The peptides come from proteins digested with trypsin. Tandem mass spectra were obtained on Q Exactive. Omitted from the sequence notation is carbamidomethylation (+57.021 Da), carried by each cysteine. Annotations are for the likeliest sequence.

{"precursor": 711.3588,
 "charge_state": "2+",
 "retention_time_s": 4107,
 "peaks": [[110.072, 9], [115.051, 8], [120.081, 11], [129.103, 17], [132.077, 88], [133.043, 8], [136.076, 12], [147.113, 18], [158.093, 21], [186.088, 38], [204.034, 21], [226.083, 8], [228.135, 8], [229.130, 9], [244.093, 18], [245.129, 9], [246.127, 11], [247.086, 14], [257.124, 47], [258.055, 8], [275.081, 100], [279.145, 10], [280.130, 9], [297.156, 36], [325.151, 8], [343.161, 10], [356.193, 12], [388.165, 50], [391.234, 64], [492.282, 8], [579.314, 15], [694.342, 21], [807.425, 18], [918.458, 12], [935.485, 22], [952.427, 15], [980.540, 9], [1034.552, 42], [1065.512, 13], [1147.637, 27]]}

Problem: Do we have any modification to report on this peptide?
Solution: None.

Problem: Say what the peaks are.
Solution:
m/z 147.113: y1
m/z 391.234: y3
m/z 492.282: y4
m/z 579.314: y5
m/z 694.342: y6
m/z 807.425: y7
m/z 935.485: y8
m/z 1034.552: y9
m/z 1147.637: y10
m/z 275.081: b2
m/z 388.165: b3
m/z 129.103: y1-H2O
m/z 918.458: y8-NH3
m/z 258.055: b2-NH3
m/z 247.086: a2
m/z 228.135: int VQ
m/z 245.129: int PF
m/z 120.081: imm. F
m/z 133.043: imm. C(cam)

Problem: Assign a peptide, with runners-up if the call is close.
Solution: NCIVQIDSTPFK
Assignment confidence: 99%
Alternative assignments: none found

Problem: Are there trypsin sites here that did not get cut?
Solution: None were missed.

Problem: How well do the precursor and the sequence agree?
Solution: The calculated m/z is 711.3583, so the error is +0.7 ppm.

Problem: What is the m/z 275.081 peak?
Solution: m/z 275.081, ion b2, the first 2 residues (NC), charge 1+.